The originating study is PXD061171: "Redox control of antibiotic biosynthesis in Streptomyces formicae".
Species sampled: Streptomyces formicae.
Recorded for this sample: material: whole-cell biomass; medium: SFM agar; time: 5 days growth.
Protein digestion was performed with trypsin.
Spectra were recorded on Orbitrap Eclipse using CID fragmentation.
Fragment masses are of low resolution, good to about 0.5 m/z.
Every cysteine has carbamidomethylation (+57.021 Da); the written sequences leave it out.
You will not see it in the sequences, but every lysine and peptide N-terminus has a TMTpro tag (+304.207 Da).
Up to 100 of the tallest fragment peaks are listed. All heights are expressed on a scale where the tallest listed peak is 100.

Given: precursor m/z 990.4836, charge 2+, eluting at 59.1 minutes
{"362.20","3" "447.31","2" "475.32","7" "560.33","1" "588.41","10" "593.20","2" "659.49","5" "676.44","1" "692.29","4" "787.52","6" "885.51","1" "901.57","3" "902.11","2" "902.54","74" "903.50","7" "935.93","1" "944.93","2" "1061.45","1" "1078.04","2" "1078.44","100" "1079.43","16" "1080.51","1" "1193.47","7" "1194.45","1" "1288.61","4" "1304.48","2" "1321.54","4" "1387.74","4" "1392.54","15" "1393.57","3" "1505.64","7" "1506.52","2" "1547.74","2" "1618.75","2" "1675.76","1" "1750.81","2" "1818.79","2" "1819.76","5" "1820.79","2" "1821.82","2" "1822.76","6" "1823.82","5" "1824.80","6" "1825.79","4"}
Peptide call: GLIAQDPCEVCGGSGR (confidence 0.99)
Modified residues: only the fixed ones | Monoisotopic mass: 1978.9525 Da | Matched intensity: 86% | Bond coverage: 9 of 15 | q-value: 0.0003 | Protein match: Chaperone protein DnaJ (dnaJ, A0A291QCA4) | Residues whose order the peaks leave open: P7-E9, G12-R16
Peak identities: y10+ 1078.44 | b6+ 902.54 | y10+ isotope 1079.43 | y13+ 1392.54 | b3+ 588.41 | y11+ 1193.47 | b6+ isotope 903.50 | y14+ 1505.64 | b2+ 475.32 | b5+ 787.52 | b4+ 659.49 | y12+ 1321.54 | b10+ 1387.74 | y7+ 692.29 | b9+ 1288.61 | b1+ 362.20 | y13+ isotope 1393.57 | y6+ 593.20 | a2+ 447.31 | b11+ 1547.74 | y15+ 1618.75 | y12-NH3+ 1304.48 | y14+ isotope 1506.52 | b6-NH3+ 885.51 | y10-NH3+ 1061.45 | y11+ isotope 1194.45